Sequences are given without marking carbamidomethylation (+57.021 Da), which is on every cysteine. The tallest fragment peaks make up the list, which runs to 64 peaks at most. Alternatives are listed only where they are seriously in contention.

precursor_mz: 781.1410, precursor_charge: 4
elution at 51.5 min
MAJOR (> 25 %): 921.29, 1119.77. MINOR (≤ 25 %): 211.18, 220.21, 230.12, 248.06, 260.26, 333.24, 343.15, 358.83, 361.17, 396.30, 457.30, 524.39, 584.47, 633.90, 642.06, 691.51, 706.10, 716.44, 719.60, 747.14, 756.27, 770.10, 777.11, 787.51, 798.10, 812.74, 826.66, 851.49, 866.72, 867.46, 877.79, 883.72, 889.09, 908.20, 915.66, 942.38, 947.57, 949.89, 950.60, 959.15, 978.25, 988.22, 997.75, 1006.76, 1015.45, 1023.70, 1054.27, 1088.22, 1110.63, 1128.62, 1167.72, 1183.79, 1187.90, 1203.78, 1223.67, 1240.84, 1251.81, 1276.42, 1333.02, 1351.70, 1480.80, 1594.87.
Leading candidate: CSIPLANKPFVYHNEQIYCAPCAKKL (secure, 99%)
PTMs: only the fixed ones
Formula: C140H217N37O38S3
Theoretical neutral mass: 3120.5347 Da
Matched intensity: 65%
Protein: Four and a half LIM domains protein 1 (FHL1, A0A6J0V5X6)
Protein positions: 272-297
Species: Pogona vitticeps
Residues whose order the peaks leave open: C1-S2, P4-L5, P9-F10, V11-H13, P21-K24, K25-L26
Ions assigned:
m/z 248.06: b2
m/z 260.26: y2
m/z 333.24: a3
m/z 343.15: b3-H2O
m/z 358.83: y6++
m/z 361.17: b3
m/z 716.44: y6
m/z 787.51: y7
m/z 867.46: b8-NH3
m/z 877.79: b15-NH3++
m/z 921.29: y23+++
m/z 947.57: y8
m/z 959.15: y24+++
m/z 1006.76: b17++
m/z 1088.22: b18++
m/z 1110.63: y9
m/z 1119.77: y18++
m/z 1128.62: b10
m/z 1183.79: y19++
m/z 1223.67: y10
m/z 1240.84: y20++
m/z 1276.42: y21++
m/z 1351.70: y11
m/z 1480.80: y12
m/z 1594.87: y13

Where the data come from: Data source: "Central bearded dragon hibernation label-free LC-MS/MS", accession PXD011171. Origin (species): Pogona vitticeps. Protein digestion was performed with trypsin. Spectrometer: Orbitrap Fusion Lumos. Expect fragment mass errors of up to 0.5 m/z.